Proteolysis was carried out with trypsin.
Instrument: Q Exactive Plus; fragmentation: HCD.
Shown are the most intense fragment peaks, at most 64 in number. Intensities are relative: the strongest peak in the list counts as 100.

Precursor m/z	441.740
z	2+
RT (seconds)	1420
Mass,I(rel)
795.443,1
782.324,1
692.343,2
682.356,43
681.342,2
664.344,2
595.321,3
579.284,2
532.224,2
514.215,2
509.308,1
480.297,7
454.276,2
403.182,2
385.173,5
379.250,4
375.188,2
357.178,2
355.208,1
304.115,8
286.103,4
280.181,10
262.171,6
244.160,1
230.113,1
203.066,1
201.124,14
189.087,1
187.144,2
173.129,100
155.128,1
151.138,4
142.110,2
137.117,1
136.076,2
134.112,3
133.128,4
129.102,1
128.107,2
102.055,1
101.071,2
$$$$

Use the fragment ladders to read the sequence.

The precursor at m/z 441.740, charge 2+, has a neutral mass of 881.465 Da.

y series read C-terminus first; origin at water plus a proton (19.018):
y1 151.138: +132.120 = K(+4.03)
y2 280.181: +129.043 = E
y3 379.250: +99.069 = V
y4 480.297: +101.047 = T
y5 595.321: +115.024 = D
y6 682.356: +87.035 = S
y7 795.443: +113.087 = L/I
Step from the last y ion to MH+: 87.03 = S

b fragments, read from the N-terminus, starting with one proton (1.007):
b2 201.124: +200.117 = a mass that would fit L/I + S, or T + V
b4 403.182: +202.058 = a mass that would fit A + M, or C + V, or D + S

SLSDTVEK(+4.03), calculated mass 881.464 Da, is the peptide that was matched. The masses do not tell L from I, so that choice is not read from the ladders.

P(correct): 0.99
Interpreted peaks:
m/z 102.055: imm E
m/z 133.128: y1-H2O
m/z 134.112: y1-NH3
m/z 151.138: y1
m/z 173.129: a2
m/z 201.124: b2
m/z 203.066: int SD
m/z 262.171: y2-H2O
m/z 280.181: y2
m/z 286.103: int SDT-H2O
m/z 304.115: int SDT
m/z 375.188: a4
m/z 379.250: y3
m/z 385.173: b4-H2O
m/z 403.182: b4
m/z 480.297: y4
m/z 595.321: y5
m/z 664.344: y6-H2O
m/z 682.356: y6
m/z 795.443: y7